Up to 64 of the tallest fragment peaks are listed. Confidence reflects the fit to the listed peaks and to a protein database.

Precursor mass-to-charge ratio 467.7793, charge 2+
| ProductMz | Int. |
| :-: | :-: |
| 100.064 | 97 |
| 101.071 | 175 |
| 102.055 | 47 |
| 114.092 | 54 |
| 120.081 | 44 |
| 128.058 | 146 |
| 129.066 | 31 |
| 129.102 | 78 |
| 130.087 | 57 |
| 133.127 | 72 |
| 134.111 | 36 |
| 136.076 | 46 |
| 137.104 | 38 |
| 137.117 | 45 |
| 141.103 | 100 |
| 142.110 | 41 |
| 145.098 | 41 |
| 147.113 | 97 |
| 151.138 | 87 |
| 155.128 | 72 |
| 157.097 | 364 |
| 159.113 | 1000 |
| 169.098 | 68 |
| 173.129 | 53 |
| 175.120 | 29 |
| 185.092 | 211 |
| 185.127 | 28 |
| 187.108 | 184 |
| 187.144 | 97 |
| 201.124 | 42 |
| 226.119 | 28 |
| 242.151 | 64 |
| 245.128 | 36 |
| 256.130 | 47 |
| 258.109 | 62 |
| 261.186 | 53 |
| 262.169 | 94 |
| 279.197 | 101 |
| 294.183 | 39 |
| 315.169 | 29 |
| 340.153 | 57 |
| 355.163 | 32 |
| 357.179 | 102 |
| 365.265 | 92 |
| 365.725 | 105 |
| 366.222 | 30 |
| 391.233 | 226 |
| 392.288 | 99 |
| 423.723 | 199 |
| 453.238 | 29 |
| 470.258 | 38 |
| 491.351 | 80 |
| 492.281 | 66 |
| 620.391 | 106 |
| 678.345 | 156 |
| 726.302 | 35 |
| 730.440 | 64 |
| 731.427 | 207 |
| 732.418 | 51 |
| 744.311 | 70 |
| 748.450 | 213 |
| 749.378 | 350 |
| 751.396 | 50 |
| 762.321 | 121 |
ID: SVQEVLQK(+4) 99%
Molecular formula: C40H67[2H]4N11O14; Monoisotopic mass: 933.5433 Da; Precursor mass error: +0.8 ppm; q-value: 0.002; From protein: Origin recognition complex subunit 4 (ORC4, O43929); Organism: Homo sapiens; Observed mass: 933.544 Da; Order taken from the database: S1-V2, V5-L6
Peak annotations: 151.138: y1; 279.197: y2; 491.351: y4; 620.391: y5; 748.450: y6; 187.108: b2; 315.169: b3; 133.127: y1-H2O; 134.111: y1-NH3; 261.186: y2-H2O; 262.169: y2-NH3; 730.440: y6-H2O; 731.427: y6-NH3; 365.725: y6-H2O++; 169.098: b2-H2O; 159.113: a2; 357.179: int VQE; 101.071: Imm-Q; 102.055: Imm-E

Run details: Material from Homo sapiens was analysed. Experimental condition: strain: HAP1; material: cells; dose: 5 µM; time: 4 hours; extract: diGly (ubiquitin remnant) peptide enrichment. Digestion of the proteins employed trypsin. MS instrument: Q Exactive Plus | fragmentation: HCD.